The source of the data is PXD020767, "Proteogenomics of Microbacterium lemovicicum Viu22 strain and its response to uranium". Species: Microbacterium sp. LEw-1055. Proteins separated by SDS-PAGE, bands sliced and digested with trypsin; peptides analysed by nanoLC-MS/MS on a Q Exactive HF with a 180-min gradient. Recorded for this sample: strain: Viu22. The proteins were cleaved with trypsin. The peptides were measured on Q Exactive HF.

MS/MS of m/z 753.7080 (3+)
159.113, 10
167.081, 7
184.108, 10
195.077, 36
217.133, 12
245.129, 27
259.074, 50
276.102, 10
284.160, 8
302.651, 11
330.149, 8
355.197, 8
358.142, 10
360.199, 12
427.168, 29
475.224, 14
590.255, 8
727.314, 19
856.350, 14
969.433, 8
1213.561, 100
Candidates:
1. QM[+15.9949]VSVATSLIPFLEHDDANR [highly likely]
PTMs: oxidation on M2; Monoisotopic mass: 2258.1001 Da; Precursor mass error: +0.9 ppm; Bond coverage: 8 of 19; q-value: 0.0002; Residues the ladder does not order: Q1-M2, V3-I10, P11-F12, A18-R20
Peak annotations: y10 1213.561 | b2-NH3 259.074 | PF internal 245.129 | y6 727.314 | y7 856.350 | y4 475.224 | PF-CO internal 217.133 | y3 360.199 | b3-NH3 358.142 | b2 276.102 | y5 590.255 | y8 969.433